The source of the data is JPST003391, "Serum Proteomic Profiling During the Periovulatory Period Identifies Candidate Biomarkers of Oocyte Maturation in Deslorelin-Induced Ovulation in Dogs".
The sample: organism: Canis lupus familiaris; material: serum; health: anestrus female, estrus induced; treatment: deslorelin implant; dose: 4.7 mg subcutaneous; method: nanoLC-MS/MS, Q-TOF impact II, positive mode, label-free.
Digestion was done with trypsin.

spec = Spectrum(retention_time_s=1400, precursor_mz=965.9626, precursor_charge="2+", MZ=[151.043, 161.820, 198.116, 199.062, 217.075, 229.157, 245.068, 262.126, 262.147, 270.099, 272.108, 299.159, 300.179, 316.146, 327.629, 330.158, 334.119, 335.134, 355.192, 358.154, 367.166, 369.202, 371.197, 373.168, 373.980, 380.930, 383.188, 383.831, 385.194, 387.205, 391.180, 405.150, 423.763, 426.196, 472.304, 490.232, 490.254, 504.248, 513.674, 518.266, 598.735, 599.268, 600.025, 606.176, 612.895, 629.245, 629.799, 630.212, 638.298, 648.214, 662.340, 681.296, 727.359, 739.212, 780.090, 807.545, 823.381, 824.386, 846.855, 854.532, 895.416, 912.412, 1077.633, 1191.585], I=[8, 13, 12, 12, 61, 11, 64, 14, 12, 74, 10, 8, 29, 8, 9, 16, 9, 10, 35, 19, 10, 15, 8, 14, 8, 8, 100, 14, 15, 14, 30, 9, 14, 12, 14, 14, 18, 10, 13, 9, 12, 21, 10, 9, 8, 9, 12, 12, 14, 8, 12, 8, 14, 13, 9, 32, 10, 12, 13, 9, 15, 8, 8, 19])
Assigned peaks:
* 330.16 = a3
* 358.15 = b3
* 373.17 = y3-18
* 391.18 = y3
* 490.25 = y4
* 504.25 = y9(2+)
* 823.38 = y7
* 1191.59 = y11
Peptide: DELPGDLPSLAADFVEDK (good, 90%)
Modifications: none
Share of listed intensity explained: 13%
Cleavages seen: 6 of 17
Observed mass: 1929.911 Da
Stretches of unproven order: D1-L3, P4-L7, P8-S9, L10-A11, A12-F14, E16-K18